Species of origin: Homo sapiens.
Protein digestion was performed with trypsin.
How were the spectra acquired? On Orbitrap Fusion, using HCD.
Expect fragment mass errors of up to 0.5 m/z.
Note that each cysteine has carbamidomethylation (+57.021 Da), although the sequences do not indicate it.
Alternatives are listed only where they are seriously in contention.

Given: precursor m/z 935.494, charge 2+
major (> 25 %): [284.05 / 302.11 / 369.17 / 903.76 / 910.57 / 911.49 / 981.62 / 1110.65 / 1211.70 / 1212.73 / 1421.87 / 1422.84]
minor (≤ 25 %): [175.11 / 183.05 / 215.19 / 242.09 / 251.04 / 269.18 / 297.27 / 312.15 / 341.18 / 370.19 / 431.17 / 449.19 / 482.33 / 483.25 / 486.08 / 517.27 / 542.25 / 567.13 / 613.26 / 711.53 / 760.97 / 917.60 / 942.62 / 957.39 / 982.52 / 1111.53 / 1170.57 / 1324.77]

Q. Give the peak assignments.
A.
y1 +R	175.11
y3 +PP	369.17
y4 +L	482.33
y8	910.57
y9 +A	981.62
y10 +E	1110.65
y11 +T	1211.70
y12 +L	1324.77
y13 +P	1421.87
y13++	711.53
b2 +VD	215.19
b3 +S	302.11
b4 +M(ox)	449.19
b3-H2O	284.05
b4-H2O	431.17
y3 M+1	370.19
y8 M+1	911.49
y9 M+1	982.52
y10 M+1	1111.53
y11 M+1	1212.73
y13 M+1	1422.84

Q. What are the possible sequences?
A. VDSM(ox)PLTEAPAFILPPR
Certainty: near certain, 99%

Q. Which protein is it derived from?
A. Myosin light chain kinase, smooth muscle (MYLK, Q15746), residues 24 to 40.

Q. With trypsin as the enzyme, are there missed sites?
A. None present.

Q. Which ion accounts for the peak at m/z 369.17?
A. The peak at m/z 369.17 comes from y3, that is, the last 3 residues (PPR), charge 1+.